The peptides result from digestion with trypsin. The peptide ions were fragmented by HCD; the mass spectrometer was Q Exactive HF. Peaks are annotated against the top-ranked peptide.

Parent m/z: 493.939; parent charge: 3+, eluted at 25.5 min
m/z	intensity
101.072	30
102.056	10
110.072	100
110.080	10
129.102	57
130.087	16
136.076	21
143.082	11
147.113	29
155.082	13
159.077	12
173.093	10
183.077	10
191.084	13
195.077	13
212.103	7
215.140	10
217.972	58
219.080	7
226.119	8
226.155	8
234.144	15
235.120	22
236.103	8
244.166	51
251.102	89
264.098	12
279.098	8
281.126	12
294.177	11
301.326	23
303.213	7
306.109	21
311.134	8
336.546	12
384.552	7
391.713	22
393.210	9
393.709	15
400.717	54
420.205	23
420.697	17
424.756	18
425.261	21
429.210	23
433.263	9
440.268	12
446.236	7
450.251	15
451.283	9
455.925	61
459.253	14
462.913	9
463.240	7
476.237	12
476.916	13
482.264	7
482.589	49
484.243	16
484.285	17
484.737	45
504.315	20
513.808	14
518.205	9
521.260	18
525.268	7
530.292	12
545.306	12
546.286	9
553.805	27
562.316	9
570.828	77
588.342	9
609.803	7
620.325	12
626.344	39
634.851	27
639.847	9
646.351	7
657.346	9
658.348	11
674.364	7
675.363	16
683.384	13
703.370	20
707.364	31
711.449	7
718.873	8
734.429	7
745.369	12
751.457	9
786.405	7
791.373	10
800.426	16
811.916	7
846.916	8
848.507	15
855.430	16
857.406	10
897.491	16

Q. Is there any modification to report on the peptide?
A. No, nothing to report.

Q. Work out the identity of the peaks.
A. 147.113 = y1, 244.166 = y2, 459.253 = y4, 530.292 = y5, 658.348 = y6, 513.808 = y9^2+, 570.828 = y10^2+, 634.851 = y11^2+, 683.384 = y12^2+, 455.925 = y12^3+, 212.103 = b2, 129.102 = y1-18, 130.087 = y1-17, 226.155 = y2-18, 562.316 = y10-17^2+, 626.344 = y11-17^2+, 195.077 = b2-17, 546.286 = b10-17^2+, 101.072 = imm. Q

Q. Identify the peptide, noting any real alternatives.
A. NPQNIRVQASQPK [99%]